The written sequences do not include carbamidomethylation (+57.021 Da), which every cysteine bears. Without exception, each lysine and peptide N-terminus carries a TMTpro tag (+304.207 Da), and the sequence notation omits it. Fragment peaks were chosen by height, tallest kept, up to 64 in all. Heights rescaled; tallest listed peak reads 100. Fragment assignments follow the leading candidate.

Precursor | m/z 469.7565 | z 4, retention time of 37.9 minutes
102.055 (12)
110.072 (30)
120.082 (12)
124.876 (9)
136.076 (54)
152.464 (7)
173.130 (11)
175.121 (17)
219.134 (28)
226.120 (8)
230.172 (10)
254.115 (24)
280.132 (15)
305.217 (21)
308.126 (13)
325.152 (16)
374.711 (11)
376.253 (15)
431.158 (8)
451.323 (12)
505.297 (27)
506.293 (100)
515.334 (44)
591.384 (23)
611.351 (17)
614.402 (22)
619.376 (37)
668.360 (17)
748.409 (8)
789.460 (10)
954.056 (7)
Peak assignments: 102.055 -> imm. E, 110.072 -> imm. H, 120.082 -> imm. F, 136.076 -> imm. Y, 305.217 -> cleaved tag, 374.711 -> y3 2+, 376.253 -> b1, 451.323 -> y1, 505.297 -> b2, 611.351 -> y2, 668.360 -> b3, 748.409 -> y3
Best candidate: AEYAEFLHCK, probability 99%
Formula: C73[13C]14H132N16[15N]4O23S; Theoretical neutral mass: 1874.9846 Da; Precursor mass error: +6.5 ppm; Explained intensity: 37%; Bond coverage: 6 of 9; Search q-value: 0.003; Neutral mass: 1874.997 Da; Residues whose order the peaks leave open: A4-L7

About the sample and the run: Taxonomy: Mus musculus. Experimental condition: material: medial prefrontal cortex. Cleaved with trypsin. Measured on Orbitrap Fusion Lumos.